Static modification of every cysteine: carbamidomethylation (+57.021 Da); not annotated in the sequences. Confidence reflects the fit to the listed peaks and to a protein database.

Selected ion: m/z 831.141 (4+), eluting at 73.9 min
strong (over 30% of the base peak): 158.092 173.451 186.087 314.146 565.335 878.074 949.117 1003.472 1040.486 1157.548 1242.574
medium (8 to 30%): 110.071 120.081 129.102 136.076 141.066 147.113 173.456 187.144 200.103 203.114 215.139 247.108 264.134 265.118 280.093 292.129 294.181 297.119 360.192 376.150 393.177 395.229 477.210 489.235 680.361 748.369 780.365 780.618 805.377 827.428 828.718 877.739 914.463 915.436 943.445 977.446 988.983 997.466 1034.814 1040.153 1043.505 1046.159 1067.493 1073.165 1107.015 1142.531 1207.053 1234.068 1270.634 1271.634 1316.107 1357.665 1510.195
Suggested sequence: NAQYTLFAEAMKEESNHSINESFDGLTFK [0.99]
Calculated mass: 3320.5296 Da | Cleavages seen: 21 of 28 | Protein match: DUF945 domain-containing protein (SMUL_0595, A0AA86AJI4) | Residues: 83-111 | Taxon: Sulfurospirillum multivorans | Observed mass: 3320.535 Da | Residues whose order the peaks leave open: N1-A2, M11-K12, E13-H17, G25-L26
Peaks accounted for:
158.092,a2
314.146,b3
186.087,b2
878.074,y23+++ isotope
1003.472,y26+++
565.335,y5
1157.548,y10
1242.574,y22++
949.117,y25+++
1316.107,y23++
877.739,y23+++
914.463,y8
395.229,y3
297.119,b3-NH3
1142.531,y20++
1207.053,y21++
120.081,imm. F
294.181,y2
1357.665,y12
187.144,int. TL-CO
264.134,int. QY-CO
136.076,imm. Y
129.102,y1-H2O
247.108,int. YT-H2O
200.103,int. AQ
110.071,imm. H
1107.015,y19++
215.139,int. TL
292.129,int. QY
977.446,y17++
147.113,y1
1271.634,y11 isotope
915.436,y24+++
265.118,int. YT
1270.634,y11
680.361,y6
827.428,y7
828.718,y22+++
1234.068,y22-NH3++
393.177,int. QYT
1043.505,y9
477.210,b4
1046.159,y27+++

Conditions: Organisms in this study: Sulfurospirillum multivorans and Sulfurospirillum cavolei NBRC 109482. The sample: material: cells; extract: crude extract, short SDS gel cleanup. Digestion enzyme: trypsin. Fragment spectra were generated by HCD and measured on Orbitrap Fusion.